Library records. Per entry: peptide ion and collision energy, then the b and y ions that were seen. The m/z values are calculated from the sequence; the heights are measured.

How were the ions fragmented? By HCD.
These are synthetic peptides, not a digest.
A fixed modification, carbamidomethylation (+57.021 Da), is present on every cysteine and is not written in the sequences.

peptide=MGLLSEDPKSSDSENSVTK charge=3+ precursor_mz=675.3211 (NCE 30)
147.113	219	y1
189.069	365	b2
248.160	171	y2
302.153	511	b3
347.229	39	y3
415.237	62	b4
502.269	57	b5
548.304	63	y5
591.286	96	y11++
631.312	119	b6
639.812	999	y12++
697.326	88	y13++
761.847	106	y14++
764.378	100	y7
805.363	642	y15++
861.905	568	y16++
879.405	58	y8
918.447	143	y17++
946.958	418	y18++
1053.469	253	y10
1278.617	175	y12

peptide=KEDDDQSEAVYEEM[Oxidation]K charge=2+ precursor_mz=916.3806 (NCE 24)
147.113	152	y1
258.145	59	b2
294.148	548	y2
373.172	248	b3
423.191	413	y3
488.199	507	b4
552.233	456	y4
603.226	725	b5
715.297	999	y5
731.284	185	b6
769.810	62	b13++
814.365	296	y6
818.316	69	b7
852.333	202	y14++
885.402	488	y7
947.359	396	b8
1014.445	77	y8
1018.396	271	b9
1101.477	325	y9
1117.464	929	b10
1229.535	389	y10
1280.528	316	b11
1344.562	293	y11
1409.570	216	b12
1459.589	163	y12
1538.613	198	b13
1574.616	79	y13

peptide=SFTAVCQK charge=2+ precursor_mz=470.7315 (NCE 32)
147.113	59	y1
235.108	332	b2
267.639	8	y4++
275.171	153	y2
303.157	22	y5++
336.155	77	b3
353.681	10	y6++
407.193	7	b4
435.202	537	y3
534.270	474	y4
605.308	472	y5
706.355	999	y6
853.424	8	y7

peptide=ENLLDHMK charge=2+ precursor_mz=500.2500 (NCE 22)
147.113	219	y1
244.093	551	b2
278.153	197	y2
322.165	24	y5++
357.177	295	b3
378.707	112	y6++
415.212	260	y3
435.729	252	y7++
470.261	34	b4
530.239	901	y4
585.288	28	b5
643.323	999	y5
722.347	115	b6
756.407	730	y6
870.450	716	y7

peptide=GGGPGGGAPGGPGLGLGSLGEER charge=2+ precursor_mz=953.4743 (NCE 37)
115.050	8	b2
172.072	29	b3
175.119	222	y1
269.124	324	b4
304.162	305	y2
326.146	160	b5
433.204	37	y3
440.189	74	b7
490.226	184	y4
511.226	128	b8
592.817	47	y12++
603.310	98	y5
608.279	15	b9
665.300	19	b10
690.342	95	y6
698.365	100	y15++
722.322	21	b11
747.363	308	y7
860.447	125	y8
917.469	462	y9
1030.553	71	y10
1087.574	81	y11
1184.627	241	y12
1241.648	125	y13
1298.670	156	y14
1395.723	999	y15
1466.760	62	y16
1523.781	62	y17
1580.803	29	y18
1637.824	33	y19